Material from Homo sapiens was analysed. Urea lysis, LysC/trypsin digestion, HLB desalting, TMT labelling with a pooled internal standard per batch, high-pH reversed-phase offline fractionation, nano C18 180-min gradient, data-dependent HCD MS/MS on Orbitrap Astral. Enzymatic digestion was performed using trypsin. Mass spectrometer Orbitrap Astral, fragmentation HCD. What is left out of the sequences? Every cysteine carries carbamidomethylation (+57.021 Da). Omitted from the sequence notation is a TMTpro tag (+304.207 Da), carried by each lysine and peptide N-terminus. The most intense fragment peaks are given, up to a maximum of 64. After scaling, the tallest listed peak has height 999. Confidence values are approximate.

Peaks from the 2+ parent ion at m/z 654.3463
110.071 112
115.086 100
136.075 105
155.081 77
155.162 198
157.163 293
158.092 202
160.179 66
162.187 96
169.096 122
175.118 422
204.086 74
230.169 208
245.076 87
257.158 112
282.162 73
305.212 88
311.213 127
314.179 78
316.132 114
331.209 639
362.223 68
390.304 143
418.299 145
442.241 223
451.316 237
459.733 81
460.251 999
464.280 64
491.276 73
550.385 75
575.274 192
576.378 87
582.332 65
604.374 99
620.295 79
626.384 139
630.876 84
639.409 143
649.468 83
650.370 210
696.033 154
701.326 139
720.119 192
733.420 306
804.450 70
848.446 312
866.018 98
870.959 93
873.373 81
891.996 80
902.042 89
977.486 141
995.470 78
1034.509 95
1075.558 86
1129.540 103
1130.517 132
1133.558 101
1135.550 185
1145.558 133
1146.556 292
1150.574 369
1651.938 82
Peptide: LWEDEGVR
Confidence: 99%
Modifications: only the fixed ones
Mass error: -4.7 ppm
Residues whose order the peaks leave open: none
Peak annotations: 158.09 (y1-NH3), 175.12 (y1), 245.08 (int. ED), 257.16 (y2-NH3), 305.21 (cleaved tag), 314.18 (y3-NH3), 331.21 (y3), 390.30 (a1), 418.30 (b1), 442.24 (y4-H2O), 460.25 (y4), 575.27 (y5), 576.38 (a2), 604.37 (b2), 733.42 (b3), 848.45 (b4), 873.37 (y7-NH3), 977.49 (b5), 1034.51 (b6)